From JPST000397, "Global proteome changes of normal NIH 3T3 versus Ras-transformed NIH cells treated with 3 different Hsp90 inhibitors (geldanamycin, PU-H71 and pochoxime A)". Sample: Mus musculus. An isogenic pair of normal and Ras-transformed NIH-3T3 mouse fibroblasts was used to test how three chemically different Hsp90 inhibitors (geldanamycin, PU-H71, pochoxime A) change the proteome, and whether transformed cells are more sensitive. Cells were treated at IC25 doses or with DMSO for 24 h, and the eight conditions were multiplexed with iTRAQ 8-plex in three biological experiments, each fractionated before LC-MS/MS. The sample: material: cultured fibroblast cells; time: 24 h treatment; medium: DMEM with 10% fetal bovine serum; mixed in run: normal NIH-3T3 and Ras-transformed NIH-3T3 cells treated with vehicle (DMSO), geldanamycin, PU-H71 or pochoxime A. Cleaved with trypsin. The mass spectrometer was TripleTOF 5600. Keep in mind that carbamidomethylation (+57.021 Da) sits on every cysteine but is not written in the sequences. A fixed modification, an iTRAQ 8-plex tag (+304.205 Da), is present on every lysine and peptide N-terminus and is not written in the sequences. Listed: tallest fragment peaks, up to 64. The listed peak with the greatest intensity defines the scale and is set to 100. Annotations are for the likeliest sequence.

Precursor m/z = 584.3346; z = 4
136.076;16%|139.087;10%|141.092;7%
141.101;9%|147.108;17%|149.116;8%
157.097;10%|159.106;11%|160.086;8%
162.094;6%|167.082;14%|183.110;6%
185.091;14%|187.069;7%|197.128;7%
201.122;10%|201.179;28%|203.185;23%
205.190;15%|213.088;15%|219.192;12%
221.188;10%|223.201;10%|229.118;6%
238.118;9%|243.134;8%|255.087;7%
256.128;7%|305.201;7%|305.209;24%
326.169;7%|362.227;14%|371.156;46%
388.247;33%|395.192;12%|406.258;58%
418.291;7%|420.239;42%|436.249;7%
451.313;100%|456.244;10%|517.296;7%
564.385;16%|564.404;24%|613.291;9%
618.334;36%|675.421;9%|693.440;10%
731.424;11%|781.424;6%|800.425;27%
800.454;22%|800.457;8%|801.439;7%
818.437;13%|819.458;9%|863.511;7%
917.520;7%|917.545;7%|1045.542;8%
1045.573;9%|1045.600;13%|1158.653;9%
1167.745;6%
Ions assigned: [(451.31, "y1"), (564.40, "y2"), (693.44, "y3"), (406.26, "b1"), (618.33, "b3"), (731.42, "b4"), (818.44, "b5"), (917.52, "b6"), (1045.57, "b7"), (1158.65, "b8"), (675.42, "y3-H2O"), (238.12, "internal PSA-H2O"), (256.13, "internal PSA"), (326.17, "internal PDL"), (371.16, "internal PSAD"), (305.21, "tag ion")]
Peptide matches:
1. TPDLSVQLPSADLELK 0.99
Calculated monoisotopic mass: 2333.3304 Da | Precursor mass error: -9.0 ppm | Share of listed intensity explained: 40% | Cleavages seen: 10 of 15 | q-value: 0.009 | Precursor neutral mass: 2333.309 Da | Order taken from the database: P2-D3, P9-L13